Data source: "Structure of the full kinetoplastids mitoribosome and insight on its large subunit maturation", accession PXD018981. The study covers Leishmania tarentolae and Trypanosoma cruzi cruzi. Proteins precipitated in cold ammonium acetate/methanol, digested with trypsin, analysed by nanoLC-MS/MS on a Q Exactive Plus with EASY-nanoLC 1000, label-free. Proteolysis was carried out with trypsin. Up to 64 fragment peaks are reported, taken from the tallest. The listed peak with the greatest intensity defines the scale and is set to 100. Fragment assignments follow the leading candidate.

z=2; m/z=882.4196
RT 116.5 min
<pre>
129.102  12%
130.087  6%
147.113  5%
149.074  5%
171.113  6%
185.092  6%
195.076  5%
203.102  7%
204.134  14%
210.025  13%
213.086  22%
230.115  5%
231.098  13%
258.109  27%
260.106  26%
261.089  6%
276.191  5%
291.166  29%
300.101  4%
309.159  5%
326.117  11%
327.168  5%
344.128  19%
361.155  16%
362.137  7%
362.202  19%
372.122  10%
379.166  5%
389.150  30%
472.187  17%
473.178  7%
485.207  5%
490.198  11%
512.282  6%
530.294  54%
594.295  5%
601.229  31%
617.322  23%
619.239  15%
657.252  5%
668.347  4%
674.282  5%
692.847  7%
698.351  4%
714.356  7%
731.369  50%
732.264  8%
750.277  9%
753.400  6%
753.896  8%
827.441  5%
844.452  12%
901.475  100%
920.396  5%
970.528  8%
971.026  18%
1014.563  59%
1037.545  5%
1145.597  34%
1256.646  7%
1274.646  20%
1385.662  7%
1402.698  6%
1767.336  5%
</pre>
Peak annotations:
y_1 +K 147.113
y_2 +G 204.134
y_3 +S 291.166
y_4 +A 362.202
y_6 +PA 530.294
y_7 +S 617.322
y_8 +N 731.369
y_9 +I 844.452
y_10 +G 901.475
y_11 +L 1014.563
y_12 +M 1145.597
y_13 +E 1274.646
y_14 +Q 1402.698
b_2 +ET 231.098
b_3 +M 362.137
b_4 +Q 490.198
b_5 +E 619.239
b_6 +M 750.277
y_1-H2O 129.102
y_1-NH3 130.087
y_6-H2O 512.282
y_14-NH3 1385.662
y_14-H2O^2+ 692.847
b_2-H2O 213.086
b_3-H2O 344.128
b_4-H2O 472.187
b_5-H2O 601.229
b_6-H2O 732.264
a_2 203.102
internal LG 171.113
internal SP 185.092
internal AAS 230.115
internal QE 258.109
internal MQ 260.106
internal EM 261.089
internal SPAA 327.168
internal TMQ 361.155
internal MQE 389.150
Top hit: ETMQEMLGINSPAASGK (99%)
Elemental formula: C72H122N20O27S2 | Error: +0.9 ppm | Share of listed intensity explained: 81% | Bond coverage: 14 of 16 | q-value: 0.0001 | Measured neutral mass: 1762.825 Da